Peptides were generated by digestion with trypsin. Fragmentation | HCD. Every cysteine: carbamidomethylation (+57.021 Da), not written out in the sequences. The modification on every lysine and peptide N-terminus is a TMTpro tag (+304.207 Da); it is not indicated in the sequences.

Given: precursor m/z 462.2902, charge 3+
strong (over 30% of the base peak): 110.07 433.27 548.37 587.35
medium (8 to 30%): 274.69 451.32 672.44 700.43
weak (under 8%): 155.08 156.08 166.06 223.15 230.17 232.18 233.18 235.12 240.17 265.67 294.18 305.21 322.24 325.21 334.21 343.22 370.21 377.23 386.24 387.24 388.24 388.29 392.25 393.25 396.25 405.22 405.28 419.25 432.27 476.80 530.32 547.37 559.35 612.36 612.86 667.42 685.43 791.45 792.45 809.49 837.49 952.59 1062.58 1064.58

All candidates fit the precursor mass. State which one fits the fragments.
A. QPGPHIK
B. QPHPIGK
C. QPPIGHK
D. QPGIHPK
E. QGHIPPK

Best fit: D
Matched b and y fragment ions: 6 for A, 5 for B, 5 for C, 13 for D and 8 for E.

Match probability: 0.99
Peak identities: immonium H (110.07), int PG (155.08), int HP (235.12), y2^2 (274.69), whole tag (305.21), y3^2 (343.22), int PGIH (405.22), a1 (405.28), b5^2 (419.25), b1 (433.27), y1 (451.32), y6^2 (476.80), b2 (530.32), y2 (548.37), a3 (559.35), b3 (587.35), y3-H2O (667.42), a4 (672.44), y3 (685.43), b4 (700.43), a5 (809.49), b5 (837.49), y6 (952.59)